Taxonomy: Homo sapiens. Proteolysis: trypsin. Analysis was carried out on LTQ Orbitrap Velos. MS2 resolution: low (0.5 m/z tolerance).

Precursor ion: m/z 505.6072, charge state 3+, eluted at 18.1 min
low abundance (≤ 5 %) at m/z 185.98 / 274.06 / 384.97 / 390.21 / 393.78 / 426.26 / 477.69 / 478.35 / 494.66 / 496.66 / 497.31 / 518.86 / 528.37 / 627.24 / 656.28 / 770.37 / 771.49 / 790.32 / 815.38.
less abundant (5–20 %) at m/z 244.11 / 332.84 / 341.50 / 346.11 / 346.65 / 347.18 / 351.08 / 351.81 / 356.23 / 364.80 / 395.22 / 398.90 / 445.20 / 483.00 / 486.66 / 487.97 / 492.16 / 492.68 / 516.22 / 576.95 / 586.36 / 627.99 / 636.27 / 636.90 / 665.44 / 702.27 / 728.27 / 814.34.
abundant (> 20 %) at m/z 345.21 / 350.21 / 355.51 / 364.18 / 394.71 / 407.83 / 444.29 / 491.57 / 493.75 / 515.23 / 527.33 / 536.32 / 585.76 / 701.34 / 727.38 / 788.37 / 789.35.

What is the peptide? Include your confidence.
{"ANGRQTVSWAVTPK": "near certain"}

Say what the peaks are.
185.98 -> b2, 244.11 -> y2, 345.21 -> y3, 364.18 -> b7^2+, 394.71 -> y7^2+, 398.90 -> b8-H2O^2+, 407.83 -> b8^2+, 426.26 -> y4-H2O, 444.29 -> y4, 445.20 -> y4 13C, 497.31 -> y5-H2O, 515.23 -> y5, 516.22 -> y5 13C, 527.33 -> b5 or b10-H2O^2+, 536.32 -> b10^2+, 576.95 -> b11-H2O^2+, 585.76 -> b11^2+, 636.27 -> b12^2+, 665.44 -> y12^2+, 701.34 -> y6, 702.27 -> y6 13C, 727.38 -> b7, 770.37 -> y7-H2O, 788.37 -> y7, 789.35 -> y7 13C, 814.34 -> b8, 815.38 -> b8 13C

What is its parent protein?
Alpha-2-macroglobulin (A2M, P01023), residues 850 to 863.

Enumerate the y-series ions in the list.
y2, y3, y4, y5, y6, y7 and y12.

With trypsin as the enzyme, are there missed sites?
1 (after R4).